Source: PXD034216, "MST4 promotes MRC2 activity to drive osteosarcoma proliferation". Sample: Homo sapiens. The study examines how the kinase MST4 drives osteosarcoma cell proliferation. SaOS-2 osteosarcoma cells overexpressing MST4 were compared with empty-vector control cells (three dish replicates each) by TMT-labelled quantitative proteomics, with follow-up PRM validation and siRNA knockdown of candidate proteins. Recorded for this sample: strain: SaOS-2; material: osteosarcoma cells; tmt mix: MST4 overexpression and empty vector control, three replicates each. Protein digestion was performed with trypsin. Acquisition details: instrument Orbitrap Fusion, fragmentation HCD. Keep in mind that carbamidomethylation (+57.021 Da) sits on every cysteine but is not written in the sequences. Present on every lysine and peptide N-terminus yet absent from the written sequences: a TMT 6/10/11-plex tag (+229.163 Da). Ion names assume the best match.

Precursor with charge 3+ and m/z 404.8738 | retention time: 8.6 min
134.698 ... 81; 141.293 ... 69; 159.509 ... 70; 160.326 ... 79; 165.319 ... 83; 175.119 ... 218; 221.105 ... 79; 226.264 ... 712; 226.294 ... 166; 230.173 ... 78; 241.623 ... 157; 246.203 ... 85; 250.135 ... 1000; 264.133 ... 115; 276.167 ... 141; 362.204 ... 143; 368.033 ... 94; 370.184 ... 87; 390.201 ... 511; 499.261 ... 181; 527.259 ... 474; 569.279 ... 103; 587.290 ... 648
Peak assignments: 175.119 = y1+ +R; 276.167 = y2+ +T; 587.290 = y5+ +SSH; 390.201 = b1+ +C; 527.259 = b2+ +H; 264.133 = b2++; 569.279 = y5-H2O+; 362.204 = a1+; 499.261 = a2+
Interpretation: CHVSSHTR
Confidence in the match: 0.98
Calculated mass: 1211.6032 Da
Error: -3.0 ppm
Share of listed intensity explained: 47%
Backbone bonds with an ion: 5 of 7
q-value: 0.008
Observed mass: 1211.600 Da